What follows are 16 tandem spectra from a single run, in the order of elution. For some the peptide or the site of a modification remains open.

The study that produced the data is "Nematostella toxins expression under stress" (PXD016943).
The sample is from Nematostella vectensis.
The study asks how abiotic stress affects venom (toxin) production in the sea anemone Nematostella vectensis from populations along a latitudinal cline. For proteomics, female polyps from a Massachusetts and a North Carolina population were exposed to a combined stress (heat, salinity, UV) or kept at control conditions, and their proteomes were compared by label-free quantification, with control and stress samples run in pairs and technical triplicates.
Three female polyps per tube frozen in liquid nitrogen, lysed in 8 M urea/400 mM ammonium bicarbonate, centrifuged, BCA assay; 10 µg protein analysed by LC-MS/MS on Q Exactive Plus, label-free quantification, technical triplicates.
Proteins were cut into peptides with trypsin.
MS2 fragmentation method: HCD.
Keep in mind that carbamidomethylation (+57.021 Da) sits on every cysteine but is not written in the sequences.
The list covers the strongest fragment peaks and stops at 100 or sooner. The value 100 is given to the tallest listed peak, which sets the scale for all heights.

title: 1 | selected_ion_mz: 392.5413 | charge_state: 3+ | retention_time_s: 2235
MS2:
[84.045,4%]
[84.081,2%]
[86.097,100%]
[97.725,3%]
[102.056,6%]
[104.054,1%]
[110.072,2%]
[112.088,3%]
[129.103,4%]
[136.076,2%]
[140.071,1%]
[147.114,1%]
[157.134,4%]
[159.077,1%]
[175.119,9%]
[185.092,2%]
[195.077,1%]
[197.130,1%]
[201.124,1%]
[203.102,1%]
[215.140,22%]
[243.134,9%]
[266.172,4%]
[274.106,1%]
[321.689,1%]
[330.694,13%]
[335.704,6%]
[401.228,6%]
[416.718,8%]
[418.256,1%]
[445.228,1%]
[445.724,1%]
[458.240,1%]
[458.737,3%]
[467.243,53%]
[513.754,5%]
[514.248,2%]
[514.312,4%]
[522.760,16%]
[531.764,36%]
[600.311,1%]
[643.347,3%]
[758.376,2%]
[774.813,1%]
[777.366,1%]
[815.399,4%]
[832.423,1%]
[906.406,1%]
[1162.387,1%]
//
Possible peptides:
* IETGDELSRR (prob. 99%)
Molecular formula: C47H82N16O19 | Calculated mass: 1174.5942 Da | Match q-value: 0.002
Assigned peaks: 86.097 -> immonium L/I | 467.243 -> y8(2+) | 531.764 -> y9(2+) | 215.140 -> a2 | 522.760 -> y9-H2O(2+) | 330.694 -> y5(2+) | 175.119 -> y1 | 243.134 -> b2 | 416.718 -> y7(2+) | 401.228 -> y3-NH3 | 102.056 -> immonium E | 266.172 -> y4(2+) | 84.045 -> immonium E-H2O | 514.312 -> y4-NH3 | 815.399 -> y7-NH3 | 112.088 -> immonium R-NH3 | 643.347 -> y5-NH3 | 758.376 -> y6-NH3 | 458.240 -> y8-H2O(2+) | 418.256 -> y3 | 274.106 -> int(TGD) | 201.124 -> int(LS) | 321.689 -> y5-H2O(2+) | 832.423 -> y7 | 159.077 -> int(TG)

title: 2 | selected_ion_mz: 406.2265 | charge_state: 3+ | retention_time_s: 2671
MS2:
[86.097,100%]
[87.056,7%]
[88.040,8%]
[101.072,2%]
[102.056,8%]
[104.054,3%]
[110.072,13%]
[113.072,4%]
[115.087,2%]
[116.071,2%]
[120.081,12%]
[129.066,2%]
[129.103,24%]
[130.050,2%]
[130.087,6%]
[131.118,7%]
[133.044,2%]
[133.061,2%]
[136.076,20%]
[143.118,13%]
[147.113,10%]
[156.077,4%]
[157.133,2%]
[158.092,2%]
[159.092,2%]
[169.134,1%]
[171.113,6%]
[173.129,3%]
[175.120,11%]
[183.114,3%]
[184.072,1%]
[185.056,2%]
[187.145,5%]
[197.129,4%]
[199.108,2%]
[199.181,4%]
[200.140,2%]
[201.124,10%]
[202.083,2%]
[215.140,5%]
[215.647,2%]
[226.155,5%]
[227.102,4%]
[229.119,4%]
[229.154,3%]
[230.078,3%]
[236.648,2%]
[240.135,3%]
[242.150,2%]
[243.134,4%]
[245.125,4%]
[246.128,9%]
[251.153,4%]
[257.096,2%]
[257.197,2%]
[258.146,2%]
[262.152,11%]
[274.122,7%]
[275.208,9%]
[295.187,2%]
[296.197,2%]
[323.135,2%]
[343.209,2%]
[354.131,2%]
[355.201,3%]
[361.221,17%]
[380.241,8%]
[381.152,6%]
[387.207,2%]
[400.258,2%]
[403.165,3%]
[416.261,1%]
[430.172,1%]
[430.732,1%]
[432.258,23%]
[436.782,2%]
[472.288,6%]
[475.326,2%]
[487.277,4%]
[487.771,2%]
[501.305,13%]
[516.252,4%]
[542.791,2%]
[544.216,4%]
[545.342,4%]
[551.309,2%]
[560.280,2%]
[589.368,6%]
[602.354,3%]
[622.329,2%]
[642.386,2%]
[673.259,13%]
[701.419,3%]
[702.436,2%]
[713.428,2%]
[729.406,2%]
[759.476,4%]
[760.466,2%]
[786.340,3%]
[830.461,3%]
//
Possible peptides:
* NDDLGINSIKK (prob. 90%)
Molecular formula: C51H89N15O19 | Calculated mass: 1215.6459 Da | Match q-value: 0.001
Assigned peaks: 86.097 -> immonium L/I | 129.103 -> y1-H2O | 147.113 -> y1 | 275.208 -> y2 | 88.040 -> immonium D | 380.241 -> y7(2+) | 87.056 -> a1 | 589.368 -> y5 | 130.087 -> y1-NH3 | 759.476 -> y7 | 230.078 -> b2 | 202.083 -> a2 | 475.326 -> y4 | 436.782 -> y8(2+) | 257.197 -> y2-H2O | 295.187 -> y5(2+)

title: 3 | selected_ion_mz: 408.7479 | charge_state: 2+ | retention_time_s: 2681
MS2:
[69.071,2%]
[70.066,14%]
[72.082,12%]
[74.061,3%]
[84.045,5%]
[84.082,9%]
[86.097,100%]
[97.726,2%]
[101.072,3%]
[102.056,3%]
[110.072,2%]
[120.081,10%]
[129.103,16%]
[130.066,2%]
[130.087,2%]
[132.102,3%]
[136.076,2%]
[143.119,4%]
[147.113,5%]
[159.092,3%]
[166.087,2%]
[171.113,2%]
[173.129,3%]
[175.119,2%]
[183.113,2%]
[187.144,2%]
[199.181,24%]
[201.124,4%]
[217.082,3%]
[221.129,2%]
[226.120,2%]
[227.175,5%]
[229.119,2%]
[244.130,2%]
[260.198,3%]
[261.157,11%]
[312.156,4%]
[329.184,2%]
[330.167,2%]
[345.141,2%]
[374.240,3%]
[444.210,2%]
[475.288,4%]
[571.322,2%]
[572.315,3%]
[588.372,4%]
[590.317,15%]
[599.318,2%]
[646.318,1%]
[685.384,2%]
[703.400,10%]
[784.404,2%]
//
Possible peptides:
* IDSAAVLK (prob. 55%)
* LSLELGGK (prob. 15%)
* something else (prob. 30%)
The evidence is split between these peptides.
Assigned peaks for the first candidate: 86.097 -> immonium L/I | 129.103 -> y1-H2O | 72.082 -> immonium V | 703.400 -> y7 | 84.082 -> immonium K-NH3 | 147.113 -> y1 | 143.119 -> int(AV-CO) | 588.372 -> y6 | 201.124 -> a2 | 260.198 -> y2 | 130.087 -> y1-NH3 | 229.119 -> b2 | 345.141 -> int(DSAA) | 329.184 -> int(SAAV) | 171.113 -> int(AV) | 685.384 -> y7-H2O

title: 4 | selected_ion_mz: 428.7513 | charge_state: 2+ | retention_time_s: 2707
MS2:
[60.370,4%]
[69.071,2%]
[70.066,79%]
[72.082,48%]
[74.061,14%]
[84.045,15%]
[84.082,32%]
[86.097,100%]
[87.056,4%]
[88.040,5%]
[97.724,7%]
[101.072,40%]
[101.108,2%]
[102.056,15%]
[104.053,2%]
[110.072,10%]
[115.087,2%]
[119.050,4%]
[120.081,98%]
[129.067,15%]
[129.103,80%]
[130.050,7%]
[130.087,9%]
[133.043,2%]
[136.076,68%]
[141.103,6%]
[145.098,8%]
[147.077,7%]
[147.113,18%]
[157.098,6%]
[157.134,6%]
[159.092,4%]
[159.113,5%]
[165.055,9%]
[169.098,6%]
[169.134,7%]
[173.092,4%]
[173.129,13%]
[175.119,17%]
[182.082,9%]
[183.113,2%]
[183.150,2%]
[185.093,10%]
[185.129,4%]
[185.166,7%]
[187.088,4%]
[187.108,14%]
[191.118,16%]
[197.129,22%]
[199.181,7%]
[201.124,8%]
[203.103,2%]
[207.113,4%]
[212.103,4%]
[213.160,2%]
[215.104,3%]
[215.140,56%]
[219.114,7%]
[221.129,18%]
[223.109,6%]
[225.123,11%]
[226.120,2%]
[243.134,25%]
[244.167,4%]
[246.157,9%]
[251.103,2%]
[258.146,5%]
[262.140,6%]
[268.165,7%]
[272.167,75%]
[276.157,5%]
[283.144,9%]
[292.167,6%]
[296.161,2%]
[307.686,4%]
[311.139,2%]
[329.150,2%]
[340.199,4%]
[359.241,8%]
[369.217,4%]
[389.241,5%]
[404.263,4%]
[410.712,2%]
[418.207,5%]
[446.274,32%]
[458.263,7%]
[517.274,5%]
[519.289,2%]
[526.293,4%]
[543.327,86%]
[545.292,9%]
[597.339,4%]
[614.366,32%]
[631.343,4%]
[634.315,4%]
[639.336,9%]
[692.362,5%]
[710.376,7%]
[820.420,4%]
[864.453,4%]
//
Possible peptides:
* ELAPSIAR (prob. 90%)
Molecular formula: C37H65N11O12 | Calculated mass: 855.4814 Da | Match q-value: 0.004
Assigned peaks: 86.097 -> immonium L/I | 543.327 -> y5 | 70.066 -> immonium P | 272.167 -> y5(2+) | 215.140 -> a2 | 446.274 -> y4 | 614.366 -> y6 | 243.134 -> b2 | 175.119 -> y1 | 84.045 -> immonium E-H2O | 102.056 -> a1 | 225.123 -> b2-H2O | 246.157 -> y2 | 359.241 -> y3 | 369.217 -> int(LAPS) | 597.339 -> y6-NH3 | 307.686 -> y6(2+) | 296.161 -> b3-H2O
Likely also present: TFDVSVDDTRK, charge 3, m/z 428.22; its peaks: 147.113 -> y1 | 404.263 -> y3 | 519.289 -> y4 | 634.315 -> y5 | 820.420 -> y7

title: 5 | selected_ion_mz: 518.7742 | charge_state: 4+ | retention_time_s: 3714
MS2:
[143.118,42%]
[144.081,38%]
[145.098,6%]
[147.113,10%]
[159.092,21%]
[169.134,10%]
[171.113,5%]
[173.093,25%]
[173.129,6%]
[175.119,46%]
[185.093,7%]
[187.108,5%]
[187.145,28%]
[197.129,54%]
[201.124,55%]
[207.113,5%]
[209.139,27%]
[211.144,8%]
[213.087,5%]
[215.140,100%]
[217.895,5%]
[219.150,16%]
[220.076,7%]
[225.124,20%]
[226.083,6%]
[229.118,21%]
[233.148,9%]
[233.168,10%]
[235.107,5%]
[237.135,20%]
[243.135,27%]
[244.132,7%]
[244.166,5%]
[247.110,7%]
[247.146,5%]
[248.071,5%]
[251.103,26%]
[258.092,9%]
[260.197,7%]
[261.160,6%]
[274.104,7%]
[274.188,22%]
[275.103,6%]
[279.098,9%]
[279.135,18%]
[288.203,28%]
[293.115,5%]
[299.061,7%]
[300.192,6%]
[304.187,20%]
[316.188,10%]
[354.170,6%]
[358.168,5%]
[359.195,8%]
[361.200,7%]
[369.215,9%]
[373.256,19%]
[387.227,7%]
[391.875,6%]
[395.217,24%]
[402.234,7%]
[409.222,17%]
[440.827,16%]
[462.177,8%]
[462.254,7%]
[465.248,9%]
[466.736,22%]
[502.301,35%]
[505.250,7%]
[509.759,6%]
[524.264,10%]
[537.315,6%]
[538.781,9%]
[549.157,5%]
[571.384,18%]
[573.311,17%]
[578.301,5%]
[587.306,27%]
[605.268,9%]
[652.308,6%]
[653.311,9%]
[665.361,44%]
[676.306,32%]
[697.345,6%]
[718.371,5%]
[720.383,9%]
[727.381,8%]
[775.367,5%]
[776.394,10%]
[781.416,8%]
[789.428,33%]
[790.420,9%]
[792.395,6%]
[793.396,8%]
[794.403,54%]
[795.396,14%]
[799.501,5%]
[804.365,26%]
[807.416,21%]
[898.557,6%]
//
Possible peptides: unidentified

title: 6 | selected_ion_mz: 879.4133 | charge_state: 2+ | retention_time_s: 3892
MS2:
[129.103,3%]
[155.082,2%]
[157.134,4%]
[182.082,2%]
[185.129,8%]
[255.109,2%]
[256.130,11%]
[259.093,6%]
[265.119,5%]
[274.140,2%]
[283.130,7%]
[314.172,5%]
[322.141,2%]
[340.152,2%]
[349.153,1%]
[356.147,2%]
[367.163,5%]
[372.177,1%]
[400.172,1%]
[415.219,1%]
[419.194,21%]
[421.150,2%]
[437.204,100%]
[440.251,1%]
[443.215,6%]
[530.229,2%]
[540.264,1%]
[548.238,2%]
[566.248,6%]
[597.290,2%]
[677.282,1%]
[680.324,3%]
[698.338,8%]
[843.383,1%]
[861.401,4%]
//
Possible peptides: no confident match

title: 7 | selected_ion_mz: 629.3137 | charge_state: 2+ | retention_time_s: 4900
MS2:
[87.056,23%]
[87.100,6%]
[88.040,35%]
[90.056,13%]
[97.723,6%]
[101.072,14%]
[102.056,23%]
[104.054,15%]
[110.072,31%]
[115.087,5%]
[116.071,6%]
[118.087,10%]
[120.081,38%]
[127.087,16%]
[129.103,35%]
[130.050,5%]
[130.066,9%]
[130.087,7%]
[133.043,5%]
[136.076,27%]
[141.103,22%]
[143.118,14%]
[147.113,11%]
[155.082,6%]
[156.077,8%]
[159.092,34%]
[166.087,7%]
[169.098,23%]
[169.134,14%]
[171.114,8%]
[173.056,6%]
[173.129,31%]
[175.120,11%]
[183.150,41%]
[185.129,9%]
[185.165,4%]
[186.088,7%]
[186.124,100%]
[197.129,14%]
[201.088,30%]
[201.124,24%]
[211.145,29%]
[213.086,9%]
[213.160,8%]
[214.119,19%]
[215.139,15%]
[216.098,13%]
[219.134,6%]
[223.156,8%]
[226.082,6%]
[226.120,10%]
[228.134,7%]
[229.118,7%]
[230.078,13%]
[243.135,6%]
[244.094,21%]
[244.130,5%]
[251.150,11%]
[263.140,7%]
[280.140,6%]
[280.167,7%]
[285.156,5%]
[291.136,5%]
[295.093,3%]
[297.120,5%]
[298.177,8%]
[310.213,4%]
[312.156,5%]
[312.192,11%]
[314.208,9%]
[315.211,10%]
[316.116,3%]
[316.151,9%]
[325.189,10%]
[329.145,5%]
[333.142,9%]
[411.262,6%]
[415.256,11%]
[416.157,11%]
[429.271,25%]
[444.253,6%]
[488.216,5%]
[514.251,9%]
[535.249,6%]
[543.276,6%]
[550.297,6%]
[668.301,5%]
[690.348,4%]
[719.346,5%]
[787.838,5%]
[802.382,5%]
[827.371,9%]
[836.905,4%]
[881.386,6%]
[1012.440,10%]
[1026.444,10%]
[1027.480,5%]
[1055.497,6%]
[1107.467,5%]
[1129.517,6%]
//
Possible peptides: no reliable match

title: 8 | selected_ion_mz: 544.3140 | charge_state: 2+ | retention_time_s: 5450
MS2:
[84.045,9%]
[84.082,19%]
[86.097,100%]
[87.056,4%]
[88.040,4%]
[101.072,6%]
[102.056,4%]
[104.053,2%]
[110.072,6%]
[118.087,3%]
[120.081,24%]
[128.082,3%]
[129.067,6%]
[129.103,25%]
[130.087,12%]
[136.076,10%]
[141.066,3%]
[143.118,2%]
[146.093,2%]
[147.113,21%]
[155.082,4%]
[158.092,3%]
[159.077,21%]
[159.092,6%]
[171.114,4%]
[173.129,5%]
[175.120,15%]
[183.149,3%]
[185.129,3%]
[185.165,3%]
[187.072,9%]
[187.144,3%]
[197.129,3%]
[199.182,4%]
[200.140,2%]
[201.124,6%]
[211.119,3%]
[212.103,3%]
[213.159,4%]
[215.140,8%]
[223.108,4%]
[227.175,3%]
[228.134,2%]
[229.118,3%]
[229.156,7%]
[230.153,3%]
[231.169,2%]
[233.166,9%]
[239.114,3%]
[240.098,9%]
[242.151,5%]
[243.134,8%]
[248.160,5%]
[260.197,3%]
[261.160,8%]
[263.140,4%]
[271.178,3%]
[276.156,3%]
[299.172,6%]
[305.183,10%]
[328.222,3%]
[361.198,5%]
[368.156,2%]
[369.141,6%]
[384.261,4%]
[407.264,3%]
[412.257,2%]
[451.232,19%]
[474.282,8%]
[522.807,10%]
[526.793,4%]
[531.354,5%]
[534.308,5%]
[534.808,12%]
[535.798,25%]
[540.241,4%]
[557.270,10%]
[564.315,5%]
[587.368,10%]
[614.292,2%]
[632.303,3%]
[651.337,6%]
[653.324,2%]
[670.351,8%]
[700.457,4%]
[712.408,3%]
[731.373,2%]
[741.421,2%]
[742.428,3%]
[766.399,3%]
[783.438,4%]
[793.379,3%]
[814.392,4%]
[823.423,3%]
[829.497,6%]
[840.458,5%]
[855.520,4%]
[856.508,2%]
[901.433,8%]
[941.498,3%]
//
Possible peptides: unassigned

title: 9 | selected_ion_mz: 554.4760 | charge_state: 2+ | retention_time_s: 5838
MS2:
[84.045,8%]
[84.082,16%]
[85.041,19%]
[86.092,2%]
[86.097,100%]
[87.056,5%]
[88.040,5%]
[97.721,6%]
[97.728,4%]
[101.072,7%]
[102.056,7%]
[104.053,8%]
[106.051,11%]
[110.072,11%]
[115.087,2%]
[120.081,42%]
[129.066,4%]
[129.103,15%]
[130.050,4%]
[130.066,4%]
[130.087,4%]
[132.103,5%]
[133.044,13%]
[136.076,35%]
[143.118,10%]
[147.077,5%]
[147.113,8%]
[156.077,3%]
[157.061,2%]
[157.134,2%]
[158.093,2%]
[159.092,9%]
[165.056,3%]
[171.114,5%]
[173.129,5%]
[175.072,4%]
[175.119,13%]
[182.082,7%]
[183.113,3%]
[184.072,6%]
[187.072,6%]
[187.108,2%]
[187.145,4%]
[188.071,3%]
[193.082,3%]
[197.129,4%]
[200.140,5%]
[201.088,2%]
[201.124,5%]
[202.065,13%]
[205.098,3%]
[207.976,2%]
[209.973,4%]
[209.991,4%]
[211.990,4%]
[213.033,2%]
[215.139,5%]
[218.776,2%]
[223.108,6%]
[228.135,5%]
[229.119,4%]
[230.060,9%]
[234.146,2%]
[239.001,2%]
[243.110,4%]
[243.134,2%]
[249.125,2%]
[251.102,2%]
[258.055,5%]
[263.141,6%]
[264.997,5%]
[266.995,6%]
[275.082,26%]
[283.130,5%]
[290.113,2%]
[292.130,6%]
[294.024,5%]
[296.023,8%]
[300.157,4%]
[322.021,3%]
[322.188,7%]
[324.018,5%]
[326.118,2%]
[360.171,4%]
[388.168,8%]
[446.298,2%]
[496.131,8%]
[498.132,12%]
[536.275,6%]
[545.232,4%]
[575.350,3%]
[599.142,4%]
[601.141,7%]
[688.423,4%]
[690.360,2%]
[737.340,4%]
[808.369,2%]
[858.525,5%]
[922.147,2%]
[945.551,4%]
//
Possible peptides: no confident match

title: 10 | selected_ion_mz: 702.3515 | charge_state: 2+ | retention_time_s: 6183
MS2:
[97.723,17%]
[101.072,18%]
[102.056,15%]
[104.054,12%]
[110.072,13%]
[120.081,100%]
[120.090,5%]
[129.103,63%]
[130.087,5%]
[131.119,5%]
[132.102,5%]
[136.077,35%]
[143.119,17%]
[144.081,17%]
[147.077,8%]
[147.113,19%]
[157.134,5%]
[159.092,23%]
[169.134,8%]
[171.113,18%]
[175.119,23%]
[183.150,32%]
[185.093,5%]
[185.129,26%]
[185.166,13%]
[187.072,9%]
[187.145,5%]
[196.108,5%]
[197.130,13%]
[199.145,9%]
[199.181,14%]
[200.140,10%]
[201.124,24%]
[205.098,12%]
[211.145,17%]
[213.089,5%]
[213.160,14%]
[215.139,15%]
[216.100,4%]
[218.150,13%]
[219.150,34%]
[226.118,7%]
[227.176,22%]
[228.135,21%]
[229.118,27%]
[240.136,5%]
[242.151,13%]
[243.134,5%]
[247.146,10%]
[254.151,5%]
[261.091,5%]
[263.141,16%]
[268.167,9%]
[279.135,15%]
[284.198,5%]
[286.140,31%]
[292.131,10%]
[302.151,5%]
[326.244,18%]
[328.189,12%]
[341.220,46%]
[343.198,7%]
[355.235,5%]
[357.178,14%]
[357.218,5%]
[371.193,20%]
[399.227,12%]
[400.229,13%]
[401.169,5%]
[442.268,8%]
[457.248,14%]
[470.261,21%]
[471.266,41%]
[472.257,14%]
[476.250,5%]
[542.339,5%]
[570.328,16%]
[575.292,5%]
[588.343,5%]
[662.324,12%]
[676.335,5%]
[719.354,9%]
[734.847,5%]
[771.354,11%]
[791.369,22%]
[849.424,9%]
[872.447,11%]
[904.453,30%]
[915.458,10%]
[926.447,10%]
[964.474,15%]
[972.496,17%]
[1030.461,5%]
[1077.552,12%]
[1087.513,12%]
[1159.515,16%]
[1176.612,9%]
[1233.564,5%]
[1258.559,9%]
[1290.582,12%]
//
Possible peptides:
* IGDDVIEWSVDR (prob. 90%)
Molecular formula: C61H94N16O22 | Calculated mass: 1402.6729 Da | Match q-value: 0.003
Assigned peaks: 286.140 -> b3 | 904.453 -> y7 | 175.119 -> y1 | 159.092 -> immonium W | 791.369 -> y6 | 171.113 -> b2 | 143.119 -> a2 | 102.056 -> immonium E | 1290.582 -> y11 | 662.324 -> y5 | 401.169 -> b4 | 1233.564 -> y10 | 476.250 -> y4

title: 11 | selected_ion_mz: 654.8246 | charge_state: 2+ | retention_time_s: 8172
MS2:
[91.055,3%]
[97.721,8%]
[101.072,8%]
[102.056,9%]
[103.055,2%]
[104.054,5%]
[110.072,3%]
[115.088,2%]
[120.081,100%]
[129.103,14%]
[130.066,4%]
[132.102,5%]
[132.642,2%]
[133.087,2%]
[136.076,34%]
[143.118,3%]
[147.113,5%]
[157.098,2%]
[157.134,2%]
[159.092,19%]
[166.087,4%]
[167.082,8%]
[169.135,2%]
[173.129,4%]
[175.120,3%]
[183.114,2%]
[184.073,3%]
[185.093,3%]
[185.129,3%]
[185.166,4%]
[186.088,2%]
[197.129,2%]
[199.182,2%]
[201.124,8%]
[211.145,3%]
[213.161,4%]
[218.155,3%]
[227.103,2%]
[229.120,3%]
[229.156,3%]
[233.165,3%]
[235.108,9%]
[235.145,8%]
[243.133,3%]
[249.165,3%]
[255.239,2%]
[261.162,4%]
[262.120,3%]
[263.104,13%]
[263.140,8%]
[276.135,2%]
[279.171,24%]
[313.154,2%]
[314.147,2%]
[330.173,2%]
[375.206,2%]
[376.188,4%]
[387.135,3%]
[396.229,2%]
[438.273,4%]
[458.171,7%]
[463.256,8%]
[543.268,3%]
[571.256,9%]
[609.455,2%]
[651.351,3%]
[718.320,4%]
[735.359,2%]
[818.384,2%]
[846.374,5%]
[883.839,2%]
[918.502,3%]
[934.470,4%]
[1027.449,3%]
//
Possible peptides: not identified

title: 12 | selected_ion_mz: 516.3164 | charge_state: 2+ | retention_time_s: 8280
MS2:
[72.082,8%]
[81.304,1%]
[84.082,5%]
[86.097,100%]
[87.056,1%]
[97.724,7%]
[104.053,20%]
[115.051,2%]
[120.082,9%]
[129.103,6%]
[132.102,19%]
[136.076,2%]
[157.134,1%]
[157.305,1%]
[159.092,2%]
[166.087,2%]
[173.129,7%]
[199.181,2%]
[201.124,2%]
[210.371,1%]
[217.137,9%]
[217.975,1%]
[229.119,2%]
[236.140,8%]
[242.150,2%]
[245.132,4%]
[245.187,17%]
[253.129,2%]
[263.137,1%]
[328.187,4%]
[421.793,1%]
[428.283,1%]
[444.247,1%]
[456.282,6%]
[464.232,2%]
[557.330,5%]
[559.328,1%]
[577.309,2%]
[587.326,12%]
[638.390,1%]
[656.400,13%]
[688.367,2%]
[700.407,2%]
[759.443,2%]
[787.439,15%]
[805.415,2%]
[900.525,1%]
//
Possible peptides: no confident match

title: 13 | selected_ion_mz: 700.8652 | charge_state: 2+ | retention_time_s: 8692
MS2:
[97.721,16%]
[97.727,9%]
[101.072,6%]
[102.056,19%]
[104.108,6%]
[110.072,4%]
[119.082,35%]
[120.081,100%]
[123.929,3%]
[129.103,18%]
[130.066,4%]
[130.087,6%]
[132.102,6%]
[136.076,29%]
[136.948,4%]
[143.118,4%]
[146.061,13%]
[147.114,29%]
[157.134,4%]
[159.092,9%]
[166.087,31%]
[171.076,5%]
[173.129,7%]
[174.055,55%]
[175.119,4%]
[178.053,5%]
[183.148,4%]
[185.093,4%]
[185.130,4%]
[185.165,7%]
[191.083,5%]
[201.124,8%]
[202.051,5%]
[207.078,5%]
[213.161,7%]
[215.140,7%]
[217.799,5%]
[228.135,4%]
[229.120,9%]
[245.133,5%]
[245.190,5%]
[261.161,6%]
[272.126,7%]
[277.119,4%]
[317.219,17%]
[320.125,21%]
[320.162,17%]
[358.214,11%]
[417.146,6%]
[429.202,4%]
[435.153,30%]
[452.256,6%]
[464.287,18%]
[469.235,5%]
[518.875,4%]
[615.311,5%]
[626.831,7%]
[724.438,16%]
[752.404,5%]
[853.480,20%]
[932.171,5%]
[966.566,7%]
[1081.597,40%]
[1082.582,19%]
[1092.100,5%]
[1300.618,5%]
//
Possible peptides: no peptide assigned

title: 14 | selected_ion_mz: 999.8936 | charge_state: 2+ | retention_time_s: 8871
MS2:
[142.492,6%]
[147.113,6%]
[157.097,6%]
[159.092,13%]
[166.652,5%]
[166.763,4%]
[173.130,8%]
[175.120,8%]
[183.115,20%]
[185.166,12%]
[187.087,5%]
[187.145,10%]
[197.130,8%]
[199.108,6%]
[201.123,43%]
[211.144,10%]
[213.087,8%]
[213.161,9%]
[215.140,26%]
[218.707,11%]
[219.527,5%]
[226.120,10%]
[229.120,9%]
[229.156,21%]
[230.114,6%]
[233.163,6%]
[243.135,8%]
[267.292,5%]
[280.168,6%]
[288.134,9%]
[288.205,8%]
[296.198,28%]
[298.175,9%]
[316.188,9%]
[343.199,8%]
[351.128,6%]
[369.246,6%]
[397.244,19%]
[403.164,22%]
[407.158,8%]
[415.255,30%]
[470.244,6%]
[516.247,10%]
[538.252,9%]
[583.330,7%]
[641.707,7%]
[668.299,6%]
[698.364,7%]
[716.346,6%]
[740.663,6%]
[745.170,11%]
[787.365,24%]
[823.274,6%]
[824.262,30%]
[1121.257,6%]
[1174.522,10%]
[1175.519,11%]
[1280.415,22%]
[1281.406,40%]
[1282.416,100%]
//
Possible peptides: not identified

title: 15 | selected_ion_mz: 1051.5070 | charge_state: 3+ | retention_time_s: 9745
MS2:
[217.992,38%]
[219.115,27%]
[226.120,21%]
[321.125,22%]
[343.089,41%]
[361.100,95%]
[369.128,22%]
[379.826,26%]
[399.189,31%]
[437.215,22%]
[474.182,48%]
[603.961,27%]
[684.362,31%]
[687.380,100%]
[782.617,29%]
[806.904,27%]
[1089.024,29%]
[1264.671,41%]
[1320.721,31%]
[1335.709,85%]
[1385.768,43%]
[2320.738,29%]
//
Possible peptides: no reliable match

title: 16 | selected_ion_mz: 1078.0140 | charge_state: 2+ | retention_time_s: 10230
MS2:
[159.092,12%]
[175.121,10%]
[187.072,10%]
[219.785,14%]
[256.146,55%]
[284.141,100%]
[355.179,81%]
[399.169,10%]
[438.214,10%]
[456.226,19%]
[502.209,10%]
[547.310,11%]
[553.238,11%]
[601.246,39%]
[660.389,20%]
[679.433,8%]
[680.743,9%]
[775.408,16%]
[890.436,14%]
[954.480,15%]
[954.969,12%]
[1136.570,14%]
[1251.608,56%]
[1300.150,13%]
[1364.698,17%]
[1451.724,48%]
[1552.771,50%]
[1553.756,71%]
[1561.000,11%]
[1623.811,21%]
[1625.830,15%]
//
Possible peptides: unidentified